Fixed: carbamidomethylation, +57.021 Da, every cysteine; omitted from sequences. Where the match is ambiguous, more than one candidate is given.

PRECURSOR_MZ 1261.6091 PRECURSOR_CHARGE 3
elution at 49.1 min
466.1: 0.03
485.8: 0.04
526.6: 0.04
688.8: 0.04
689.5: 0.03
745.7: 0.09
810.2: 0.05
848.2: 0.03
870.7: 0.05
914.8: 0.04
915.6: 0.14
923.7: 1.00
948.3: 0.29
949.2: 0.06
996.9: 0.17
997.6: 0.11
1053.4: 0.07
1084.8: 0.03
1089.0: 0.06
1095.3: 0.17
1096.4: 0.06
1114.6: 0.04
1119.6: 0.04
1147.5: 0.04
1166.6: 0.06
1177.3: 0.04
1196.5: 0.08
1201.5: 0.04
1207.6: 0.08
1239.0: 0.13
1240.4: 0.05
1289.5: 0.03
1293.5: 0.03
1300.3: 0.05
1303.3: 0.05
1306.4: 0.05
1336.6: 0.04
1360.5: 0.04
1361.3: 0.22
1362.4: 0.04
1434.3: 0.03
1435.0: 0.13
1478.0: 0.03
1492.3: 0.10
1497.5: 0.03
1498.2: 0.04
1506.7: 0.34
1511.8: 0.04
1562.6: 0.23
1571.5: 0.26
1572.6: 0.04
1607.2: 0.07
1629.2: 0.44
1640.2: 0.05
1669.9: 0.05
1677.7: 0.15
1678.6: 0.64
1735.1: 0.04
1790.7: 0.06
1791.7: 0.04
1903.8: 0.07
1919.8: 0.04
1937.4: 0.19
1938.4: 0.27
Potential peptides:
1. ISNIVDEGSFDEWNALM(ox)PEENPLAFPGYENKLK: 99%
Calculated mass: 3781.7822 Da
Precursor error: +6.2 ppm
Explained intensity: 70%
Bond coverage: 19 of 32
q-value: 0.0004
From protein: Acetyl-coenzyme A carboxylase carboxyl transferase subunit beta (accD, A0A2T5IKG7)
Protein positions: 68-100
Taxon: Trichococcus patagoniensis
Order not shown by the fragments: I1-I4, P18-E20, P22-L23, P26-K33
Marked peaks:
466.1: 0.03 ?
485.8: 0.04 ?
526.6: 0.04 ?
688.8: 0.04 y12²⁺
689.5: 0.03 ?
745.7: 0.09 y13²⁺
810.2: 0.05 ?
848.2: 0.03 ?
870.7: 0.05 ?
914.8: 0.04 ?
915.6: 0.14 ?
923.7: 1.00 y16²⁺
948.3: 0.29 y8
949.2: 0.06 y8 isotope
996.9: 0.17 y17²⁺
997.6: 0.11 ?
1053.4: 0.07 y18²⁺
1084.8: 0.03 ?
1089.0: 0.06 y19²⁺
1095.3: 0.17 y9
1096.4: 0.06 y9 isotope
1114.6: 0.04 ?
1119.6: 0.04 ?
1147.5: 0.04 ?
1166.6: 0.06 y10
1177.3: 0.04 b11
1196.5: 0.08 ?
1201.5: 0.04 ?
1207.6: 0.08 ?
1239.0: 0.13 y21²⁺
1240.4: 0.05 ?
1289.5: 0.03 b12-NH3
1293.5: 0.03 ?
1300.3: 0.05 ?
1303.3: 0.05 y22²⁺
1306.4: 0.05 b12
1336.6: 0.04 ?
1360.5: 0.04 ?
1361.3: 0.22 y23²⁺
1362.4: 0.04 ?
1434.3: 0.03 ?
1435.0: 0.13 y24²⁺
1478.0: 0.03 y25²⁺
1492.3: 0.10 b13
1497.5: 0.03 ?
1498.2: 0.04 ?
1506.7: 0.34 y26²⁺
1511.8: 0.04 ?
1562.6: 0.23 y27-NH3²⁺ or y27-H2O²⁺
1571.5: 0.26 y27²⁺
1572.6: 0.04 ?
1607.2: 0.07 ?
1629.2: 0.44 y28²⁺
1640.2: 0.05 ?
1669.9: 0.05 ?
1677.7: 0.15 b15
1678.6: 0.64 y29²⁺
1735.1: 0.04 ?
1790.7: 0.06 b16
1791.7: 0.04 ?
1903.8: 0.07 ?
1919.8: 0.04 ?
1937.4: 0.19 ?
1938.4: 0.27 ?

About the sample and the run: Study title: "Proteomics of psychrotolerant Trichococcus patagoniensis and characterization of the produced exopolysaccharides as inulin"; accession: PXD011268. The origin of the sample is Trichococcus patagoniensis. The sample: strain: DSM 18806T; material: cells; treatment: growth at 30 °C; extract: French press lysate, in-gel tryptic digest; fraction: gel slice c. The proteins had been digested by trypsin. The spectra come from LTQ Orbitrap, and fragmentation was by CID. MS2 resolution: low (0.5 m/z tolerance).